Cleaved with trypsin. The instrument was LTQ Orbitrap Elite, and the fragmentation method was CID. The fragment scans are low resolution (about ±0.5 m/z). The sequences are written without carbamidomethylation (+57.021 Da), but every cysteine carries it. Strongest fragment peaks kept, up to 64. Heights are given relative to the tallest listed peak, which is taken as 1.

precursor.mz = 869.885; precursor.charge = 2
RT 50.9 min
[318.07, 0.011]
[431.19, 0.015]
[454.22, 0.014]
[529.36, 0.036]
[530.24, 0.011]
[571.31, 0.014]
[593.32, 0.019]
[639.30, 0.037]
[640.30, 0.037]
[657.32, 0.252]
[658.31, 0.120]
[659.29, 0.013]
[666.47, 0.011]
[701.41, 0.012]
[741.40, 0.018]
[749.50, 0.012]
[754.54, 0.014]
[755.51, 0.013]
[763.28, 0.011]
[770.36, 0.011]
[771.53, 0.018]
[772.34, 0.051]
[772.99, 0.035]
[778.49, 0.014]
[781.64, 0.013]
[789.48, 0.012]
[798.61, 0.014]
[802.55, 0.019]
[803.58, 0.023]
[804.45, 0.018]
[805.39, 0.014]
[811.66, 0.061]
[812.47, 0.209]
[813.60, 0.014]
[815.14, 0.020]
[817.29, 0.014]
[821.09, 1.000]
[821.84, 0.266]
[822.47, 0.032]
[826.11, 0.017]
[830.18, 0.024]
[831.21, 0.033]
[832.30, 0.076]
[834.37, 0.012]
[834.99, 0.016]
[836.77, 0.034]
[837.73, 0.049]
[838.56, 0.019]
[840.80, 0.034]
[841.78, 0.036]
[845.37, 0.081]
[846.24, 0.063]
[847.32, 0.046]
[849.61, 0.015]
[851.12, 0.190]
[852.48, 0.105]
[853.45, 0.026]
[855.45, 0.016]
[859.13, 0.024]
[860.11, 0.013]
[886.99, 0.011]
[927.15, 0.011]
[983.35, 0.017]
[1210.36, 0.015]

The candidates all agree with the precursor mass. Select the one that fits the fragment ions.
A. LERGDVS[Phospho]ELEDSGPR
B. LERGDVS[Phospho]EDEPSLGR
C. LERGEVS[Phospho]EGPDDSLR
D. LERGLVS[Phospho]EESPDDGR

B

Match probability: 0.98
Assigned peaks: parent-H3PO4²⁺ at 821.09, y5 at 529.36, y5 iso1 at 530.24